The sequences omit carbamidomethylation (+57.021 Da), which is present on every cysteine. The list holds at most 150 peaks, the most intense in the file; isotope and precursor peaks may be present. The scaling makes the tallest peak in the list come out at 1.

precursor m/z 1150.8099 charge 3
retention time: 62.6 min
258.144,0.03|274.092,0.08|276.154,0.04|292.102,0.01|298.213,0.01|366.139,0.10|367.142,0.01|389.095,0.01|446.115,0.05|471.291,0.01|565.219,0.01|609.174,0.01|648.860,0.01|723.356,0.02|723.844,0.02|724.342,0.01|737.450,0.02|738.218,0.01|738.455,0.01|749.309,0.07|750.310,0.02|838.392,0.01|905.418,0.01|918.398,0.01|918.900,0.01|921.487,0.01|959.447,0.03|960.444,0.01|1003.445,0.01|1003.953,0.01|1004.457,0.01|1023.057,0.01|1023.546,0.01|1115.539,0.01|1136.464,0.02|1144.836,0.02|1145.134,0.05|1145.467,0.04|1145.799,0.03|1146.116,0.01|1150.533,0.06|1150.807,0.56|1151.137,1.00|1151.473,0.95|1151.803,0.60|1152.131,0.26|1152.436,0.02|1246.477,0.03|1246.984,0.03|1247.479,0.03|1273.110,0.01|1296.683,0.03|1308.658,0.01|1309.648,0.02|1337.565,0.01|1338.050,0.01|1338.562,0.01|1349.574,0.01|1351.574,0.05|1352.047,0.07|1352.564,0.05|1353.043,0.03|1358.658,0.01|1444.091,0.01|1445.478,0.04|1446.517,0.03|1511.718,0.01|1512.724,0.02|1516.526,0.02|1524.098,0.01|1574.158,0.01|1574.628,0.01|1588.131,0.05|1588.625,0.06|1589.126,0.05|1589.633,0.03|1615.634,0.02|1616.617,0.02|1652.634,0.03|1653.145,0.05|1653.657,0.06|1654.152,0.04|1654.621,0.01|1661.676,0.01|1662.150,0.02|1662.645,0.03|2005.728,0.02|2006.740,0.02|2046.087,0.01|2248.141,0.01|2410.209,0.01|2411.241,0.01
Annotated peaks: 1151.14: precursor^3+i | 1151.47: precursor^3+2i | 1151.80: precursor^3+3i | 1150.81: precursor^3 | 749.31: y6 | 1588.63: b27^2+i | 1653.66: b28^2+2i | 446.12: b4 | 1145.13: precursor-NH3^3 | 1653.15: b28^2+i | 1589.13: b27^2+2i | 1351.57: b23^2 | 1588.13: b27^2 | 1445.48: b12 | 276.15: y2 | 1654.15: b28^2+3i | 1145.47: precursor-NH3^3+i | 258.14: y2-H2O | 1145.80: precursor-NH3^3+2i | 959.45: y8 | 1589.63: b27^2+3i | 1246.48: b21^2 | 1652.63: b28^2 | 1246.98: b21^2+i | 1247.48: b21^2+2i | 2005.73: b17 | 750.31: y6+i | 1516.53: b13 | 2006.74: b17+i | 1615.63: b14 | 723.36: y12^2 | 609.17: b5 | 960.44: y8+i | 738.22: b6 | 1003.95: y17^2+i | 1358.66: y11 | 918.90: y15^2+i | 918.40: y15^2 | 1115.54: y9 | 1003.45: y17^2 | 1004.46: y17^2+2i | 838.39: y14^2 | 389.10: b3 | 565.22: y4
Peptide: CN[Ammonia-loss]MGYEYSERGDAVCTESGWRPLPSCEEK
Confidence in the match: likely
Observed mass: 3449.408 Da

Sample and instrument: The material is from Homo sapiens. Protease for the digest: trypsin. Acquisition instrument: Q Exactive HF.